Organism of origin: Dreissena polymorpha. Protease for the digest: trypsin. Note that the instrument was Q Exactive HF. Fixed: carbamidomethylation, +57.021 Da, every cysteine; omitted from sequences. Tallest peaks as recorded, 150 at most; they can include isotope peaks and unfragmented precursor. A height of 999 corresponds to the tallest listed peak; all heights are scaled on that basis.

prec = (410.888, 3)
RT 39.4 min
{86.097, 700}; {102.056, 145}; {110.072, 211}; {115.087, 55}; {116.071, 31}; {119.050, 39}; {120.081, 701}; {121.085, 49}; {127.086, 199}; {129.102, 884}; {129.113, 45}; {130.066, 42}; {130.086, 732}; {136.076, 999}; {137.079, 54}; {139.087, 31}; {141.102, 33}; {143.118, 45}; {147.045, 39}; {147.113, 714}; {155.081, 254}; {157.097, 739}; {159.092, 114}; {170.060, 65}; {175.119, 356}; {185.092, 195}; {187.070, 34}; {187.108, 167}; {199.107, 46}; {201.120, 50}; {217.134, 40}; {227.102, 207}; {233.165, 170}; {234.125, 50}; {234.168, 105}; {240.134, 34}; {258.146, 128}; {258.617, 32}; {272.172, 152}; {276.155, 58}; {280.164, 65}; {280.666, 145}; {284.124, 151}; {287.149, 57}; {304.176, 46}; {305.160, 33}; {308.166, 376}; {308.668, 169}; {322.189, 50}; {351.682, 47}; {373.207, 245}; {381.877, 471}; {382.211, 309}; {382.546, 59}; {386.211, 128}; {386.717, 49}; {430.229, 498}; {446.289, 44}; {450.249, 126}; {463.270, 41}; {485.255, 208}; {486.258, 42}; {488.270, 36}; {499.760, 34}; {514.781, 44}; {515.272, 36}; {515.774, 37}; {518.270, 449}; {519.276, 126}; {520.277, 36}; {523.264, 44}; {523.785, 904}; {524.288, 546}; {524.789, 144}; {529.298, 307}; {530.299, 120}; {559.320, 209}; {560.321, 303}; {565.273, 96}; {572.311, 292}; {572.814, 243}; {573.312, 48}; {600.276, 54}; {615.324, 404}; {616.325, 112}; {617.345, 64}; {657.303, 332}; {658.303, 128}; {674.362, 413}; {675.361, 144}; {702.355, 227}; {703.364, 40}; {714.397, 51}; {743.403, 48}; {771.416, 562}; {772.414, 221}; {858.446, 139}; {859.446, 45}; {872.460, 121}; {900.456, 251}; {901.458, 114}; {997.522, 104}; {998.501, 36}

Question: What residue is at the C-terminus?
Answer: Lysine, written K.

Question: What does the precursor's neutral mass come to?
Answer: Take the m/z, subtract 1.00728, multiply what remains by 3, and you get 1229.642 Da.

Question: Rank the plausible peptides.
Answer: SPFRVDVGPEK (99%)

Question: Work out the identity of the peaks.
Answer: 147.113 is y1 +K, 276.155 is y2 +E, 373.207 is y3 +P, 187.108 is y3^2+, 430.229 is y4 +G, 529.298 is y5 +V, 450.249 is y8^2+ +RVD, 523.785 is y9^2+ +F, 572.311 is y10^2+ +P, 381.877 is y10^3+, 185.092 is b2 +SP, 702.355 is b6, 351.682 is b6^2+, 858.446 is b8 +VG, 129.102 is y1-18, 130.086 is y1-17, 258.146 is y2-18, 130.066 is y2-17^2+, 514.781 is y9-18^2+, 515.272 is y9-17^2+, 157.097 is a2, 674.362 is a6, 284.124 is GPE internal, 518.270 is FRVD internal, 615.324 is PFRVD internal, 714.397 is PFRVDV internal, 102.056 is immonium E, 120.081 is immonium F, 129.113 is immonium R, 121.085 is immonium F M+1, 382.211 is y10^3+ M+1, 382.546 is y10^3+ M+2, 515.774 is y9-17^2+ M+1, 519.276 is FRVD internal M+1, 520.277 is FRVD internal M+2, 524.288 is y9^2+ M+1, 524.789 is y9^2+ M+2, 530.299 is y5 M+1, 572.814 is y10^2+ M+1, 573.312 is y10^2+ M+2, 616.325 is PFRVD internal M+1, 675.361 is a6 M+1, 703.364 is b6 M+1, 859.446 is b8 M+1